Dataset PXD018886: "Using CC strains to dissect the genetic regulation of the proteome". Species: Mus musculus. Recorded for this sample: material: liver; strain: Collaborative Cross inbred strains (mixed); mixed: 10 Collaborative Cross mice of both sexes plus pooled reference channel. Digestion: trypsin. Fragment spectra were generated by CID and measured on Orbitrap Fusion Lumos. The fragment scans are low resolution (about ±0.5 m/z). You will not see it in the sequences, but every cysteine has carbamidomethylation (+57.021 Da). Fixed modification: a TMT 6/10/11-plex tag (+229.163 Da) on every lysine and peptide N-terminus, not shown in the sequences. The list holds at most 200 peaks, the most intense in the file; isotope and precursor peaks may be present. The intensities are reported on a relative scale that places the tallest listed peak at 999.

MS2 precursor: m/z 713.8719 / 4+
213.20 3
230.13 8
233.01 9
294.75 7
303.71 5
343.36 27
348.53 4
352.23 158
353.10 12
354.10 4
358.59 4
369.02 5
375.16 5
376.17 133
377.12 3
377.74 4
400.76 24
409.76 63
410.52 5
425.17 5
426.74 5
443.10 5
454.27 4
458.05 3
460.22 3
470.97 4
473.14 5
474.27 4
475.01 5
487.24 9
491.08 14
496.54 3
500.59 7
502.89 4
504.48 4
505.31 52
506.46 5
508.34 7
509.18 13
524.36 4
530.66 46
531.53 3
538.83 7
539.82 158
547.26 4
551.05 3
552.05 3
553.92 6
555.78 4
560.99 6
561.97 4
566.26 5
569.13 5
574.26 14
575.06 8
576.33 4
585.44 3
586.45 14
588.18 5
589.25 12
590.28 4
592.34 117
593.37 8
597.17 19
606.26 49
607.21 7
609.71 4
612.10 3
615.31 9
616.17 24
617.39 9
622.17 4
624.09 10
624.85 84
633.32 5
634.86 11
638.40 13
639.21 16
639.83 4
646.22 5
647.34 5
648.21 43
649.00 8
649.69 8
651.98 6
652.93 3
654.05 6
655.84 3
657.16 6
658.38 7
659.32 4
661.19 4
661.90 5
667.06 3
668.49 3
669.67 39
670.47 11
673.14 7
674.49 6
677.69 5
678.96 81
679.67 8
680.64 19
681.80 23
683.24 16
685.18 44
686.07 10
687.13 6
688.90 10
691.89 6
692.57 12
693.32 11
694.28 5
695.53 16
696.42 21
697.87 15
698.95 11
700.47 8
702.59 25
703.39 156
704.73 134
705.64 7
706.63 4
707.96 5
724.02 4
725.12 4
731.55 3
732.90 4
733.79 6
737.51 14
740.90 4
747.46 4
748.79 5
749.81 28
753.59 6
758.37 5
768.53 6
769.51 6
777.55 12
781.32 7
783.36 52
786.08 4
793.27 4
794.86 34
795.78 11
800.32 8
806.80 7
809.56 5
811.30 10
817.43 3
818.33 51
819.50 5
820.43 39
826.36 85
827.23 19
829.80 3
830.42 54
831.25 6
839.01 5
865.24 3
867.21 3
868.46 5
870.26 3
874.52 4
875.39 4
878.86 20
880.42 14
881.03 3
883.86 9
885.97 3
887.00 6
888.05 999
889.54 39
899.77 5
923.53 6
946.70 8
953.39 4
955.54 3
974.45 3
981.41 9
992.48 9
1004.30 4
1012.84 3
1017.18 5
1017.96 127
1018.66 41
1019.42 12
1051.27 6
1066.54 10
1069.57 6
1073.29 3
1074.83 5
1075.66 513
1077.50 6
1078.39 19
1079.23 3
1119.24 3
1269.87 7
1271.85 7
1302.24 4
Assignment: VMVHRPQGPELDADPYDPTEK (confidence 0.98)
PTMs: only the fixed ones
Molecular formula: C120[13C]8H200N30[15N]2O39S
Calculated mass: 2851.4580 Da
Mass error: +0.2 ppm
Share of listed intensity explained: 61%
Bond coverage: 11 of 20
Source protein: Nucleolar complex protein 4 homolog (Noc4l, Q8BHY2)
Position in protein: 403-423
Protein's organism: Mus musculus
Residues the ladder does not order: V1-H4, R5-P9, E10-D12
Ions assigned: 352.23: y4^2, 376.17: y1, 377.12: y1 M+1, 409.76: y5^2, 505.31: y2, 506.46: y2 M+1, 592.34: b14^3, 606.26: y3, 607.21: y3 M+1, 616.17: b9^2, 624.85: b15^3, 678.96: b16^3, 696.42: b4, 703.39: y4, 794.86: b12^2, 818.33: y5, 819.50: y5 M+1, 826.36: b20^3, 830.42: b13^2, 878.86: b14-H2O^2, 888.05: b14^2, 1017.96: b16^2, 1075.66: b17^2